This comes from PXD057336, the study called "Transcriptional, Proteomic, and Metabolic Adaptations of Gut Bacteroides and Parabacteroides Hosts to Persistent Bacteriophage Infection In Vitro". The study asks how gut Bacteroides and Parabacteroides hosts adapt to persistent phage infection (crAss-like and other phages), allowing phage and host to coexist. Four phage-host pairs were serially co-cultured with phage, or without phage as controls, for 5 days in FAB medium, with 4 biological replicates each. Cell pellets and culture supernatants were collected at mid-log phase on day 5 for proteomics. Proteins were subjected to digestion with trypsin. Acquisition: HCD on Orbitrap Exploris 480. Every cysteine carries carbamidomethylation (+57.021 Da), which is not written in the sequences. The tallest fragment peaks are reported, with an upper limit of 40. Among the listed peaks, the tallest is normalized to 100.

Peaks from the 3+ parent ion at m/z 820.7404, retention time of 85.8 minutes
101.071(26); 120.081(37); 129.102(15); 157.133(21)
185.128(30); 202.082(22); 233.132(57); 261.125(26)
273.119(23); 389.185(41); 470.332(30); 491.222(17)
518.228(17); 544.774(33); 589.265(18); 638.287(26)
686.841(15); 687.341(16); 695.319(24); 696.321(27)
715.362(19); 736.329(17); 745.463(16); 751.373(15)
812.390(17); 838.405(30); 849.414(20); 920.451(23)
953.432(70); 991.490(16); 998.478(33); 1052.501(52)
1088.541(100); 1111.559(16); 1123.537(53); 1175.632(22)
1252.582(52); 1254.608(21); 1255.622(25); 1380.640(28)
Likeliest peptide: LAASKEDPEGINFPAALEAMGSNK, good, 90%
Modified residues: none; Molecular formula: C106H170N28O37S; Calculated mass: 2459.2002 Da; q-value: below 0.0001; Neutral mass: 2459.199 Da
Interpreted peaks:
120.081,immonium F
129.102,y1-H2O
157.133,a2
185.128,b2
544.774,y11++
686.841,b13++
687.341,b13++ isotope
715.362,b7
736.329,y7
751.373,y15-H2O++
849.414,y8
920.451,y9
991.490,y10
998.478,b10
1088.541,y11
1111.559,b11
Looks chimeric with: M[Oxidation]LQEAVDSLFDNSR, charge 2, m/z 820.88; its peaks: b2 261.125, b3 389.185, y4 491.222, b4 518.228, b5 589.265, y5 638.287, y7 838.405, y8 953.432, y9 1052.501, y10 1123.537, y11 1252.582, y12 1380.640